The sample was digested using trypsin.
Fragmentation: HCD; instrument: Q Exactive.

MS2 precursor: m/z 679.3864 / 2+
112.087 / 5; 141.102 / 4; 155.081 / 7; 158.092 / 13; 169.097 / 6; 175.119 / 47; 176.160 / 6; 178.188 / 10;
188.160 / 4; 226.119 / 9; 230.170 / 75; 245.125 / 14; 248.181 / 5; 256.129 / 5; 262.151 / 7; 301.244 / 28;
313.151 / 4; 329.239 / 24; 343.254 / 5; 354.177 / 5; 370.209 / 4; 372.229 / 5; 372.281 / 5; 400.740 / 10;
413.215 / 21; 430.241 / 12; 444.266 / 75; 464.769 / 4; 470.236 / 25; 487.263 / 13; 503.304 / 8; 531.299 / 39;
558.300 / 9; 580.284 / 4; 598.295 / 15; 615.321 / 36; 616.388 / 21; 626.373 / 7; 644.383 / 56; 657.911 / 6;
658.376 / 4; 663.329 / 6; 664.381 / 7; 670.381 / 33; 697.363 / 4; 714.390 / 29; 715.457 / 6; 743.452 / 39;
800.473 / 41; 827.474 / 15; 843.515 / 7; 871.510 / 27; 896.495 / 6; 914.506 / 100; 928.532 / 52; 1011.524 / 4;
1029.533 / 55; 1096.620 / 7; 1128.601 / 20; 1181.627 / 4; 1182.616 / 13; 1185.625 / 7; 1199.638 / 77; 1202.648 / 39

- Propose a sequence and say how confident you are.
  (+229.16)-VDSLVGAGPASR
Estimated probability: 99%

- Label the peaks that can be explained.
  y1: 175.119
y2: 262.151
y4: 430.241
y5: 487.263
y6: 558.300
y7: 615.321
y8: 714.390
y9: 827.474
y10: 914.506
y11: 1029.533
b1: 329.239
b2: 444.266
b3: 531.299
b4: 644.383
b5: 743.452
b6: 800.473
b7: 871.510
b8: 928.532
b10: 1096.620
y1-NH3: 158.092
y2-NH3: 245.125
y4-NH3: 413.215
y5-NH3: 470.236
y7-NH3: 598.295
y8-NH3: 697.363
y10-H2O: 896.495
y11-H2O: 1011.524
b4-H2O: 626.373
a1: 301.244
a3: 503.304
a4: 616.388
a5: 715.457
a7: 843.515
p-H2O 2+: 670.381
int(PA-CO): 141.102
int(GP): 155.081
int(PA): 169.097
int(AGP): 226.119
int(PAS): 256.129
int(GPAS): 313.151
imm. R-NH3: 112.087
cleaved tag: 230.170

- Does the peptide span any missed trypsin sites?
  No missed sites.

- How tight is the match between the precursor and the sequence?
  m/z (calc) = 679.3855; error = +1.3 ppm.